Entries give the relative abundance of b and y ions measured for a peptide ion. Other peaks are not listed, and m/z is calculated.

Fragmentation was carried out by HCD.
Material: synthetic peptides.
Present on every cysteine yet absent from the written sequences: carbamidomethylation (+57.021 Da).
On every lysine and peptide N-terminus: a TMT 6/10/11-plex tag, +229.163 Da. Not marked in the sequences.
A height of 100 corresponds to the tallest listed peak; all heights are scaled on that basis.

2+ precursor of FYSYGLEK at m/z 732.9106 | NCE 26
<pre>
376.276/97 (y1)
377.239/82 (b1)
505.318/37 (y2)
540.302/55 (b2)
627.334/33 (b3)
675.424/74 (y4)
790.397/36 (b4)
838.487/33 (y5)
847.419/20 (b5)
925.519/66 (y6)
960.503/28 (b6)
1088.583/100 (y7)
1089.545/55 (b7)
</pre>

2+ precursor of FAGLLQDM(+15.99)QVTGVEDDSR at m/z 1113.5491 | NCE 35
<pre>
175.119/13 (y1)
262.151/100 (y2)
377.178/34 (y3)
377.239/39 (b1)
448.276/24 (b2)
492.205/12 (y4)
505.297/38 (b3)
618.381/57 (b4)
621.247/5 (y5)
731.465/34 (b5)
777.337/17 (y7)
859.524/24 (b6)
878.385/16 (y8)
974.551/51 (b7)
977.453/9 (y9)
1105.512/11 (y10)
1121.586/4 (b8)
1249.645/4 (b9)
1252.547/6 (y11)
1348.713/4 (b10)
</pre>

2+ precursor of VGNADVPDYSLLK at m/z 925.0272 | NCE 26
<pre>
376.276/50 (y1)
686.367/100 (b5)
785.435/75 (b6)
852.539/50 (y5)
997.515/50 (b8)
1064.619/75 (y7)
1163.687/50 (y8)
</pre>

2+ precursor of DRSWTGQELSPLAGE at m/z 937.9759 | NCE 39
<pre>
148.060/14 (y1)
205.082/18 (y2)
276.119/8 (y3)
345.197/14 (b1)
389.203/3 (y4)
486.256/15 (y5)
501.298/8 (b2)
530.772/35 (b7^2+)
573.288/5 (y6)
588.330/3 (b3)
595.294/100 (b8^2+)
651.836/29 (b9^2+)
695.352/31 (b10^2+)
743.878/10 (b11^2+)
774.410/2 (b4)
800.420/6 (b12^2+)
815.415/1 (y8)
835.939/2 (b13^2+)
864.449/1 (b14^2+)
875.457/2 (b5)
932.479/6 (b6)
1000.495/2 (y10)
1060.537/7 (b7)
1189.580/20 (b8)
1302.664/3 (b9)
1389.696/6 (b10)
</pre>